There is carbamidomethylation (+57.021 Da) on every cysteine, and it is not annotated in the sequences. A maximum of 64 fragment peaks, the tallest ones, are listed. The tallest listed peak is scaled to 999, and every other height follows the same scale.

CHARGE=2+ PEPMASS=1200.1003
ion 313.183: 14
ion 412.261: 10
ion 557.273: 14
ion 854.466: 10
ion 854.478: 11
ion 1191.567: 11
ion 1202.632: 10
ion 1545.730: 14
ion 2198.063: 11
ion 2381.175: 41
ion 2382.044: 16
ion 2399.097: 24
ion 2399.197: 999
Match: LAQVLTNNPDTN(+0.98)INIYGHTDGK, very low, 30% / LAQVLTNNPDTNIN(+0.98)IYGHTDGK, very low, 25%
Peak labels (first sequence): precursor+ 2399.197, y14+ 1545.730, y5+ 557.273, b8+ 854.478, y20-NH3+ 2198.063, b4+ 412.261

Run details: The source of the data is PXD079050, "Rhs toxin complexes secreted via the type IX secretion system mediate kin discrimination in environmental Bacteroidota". Sample organism: Chryseobacterium nematophagum. Peptides were generated by digestion with trypsin. Recorded on timsTOF HT.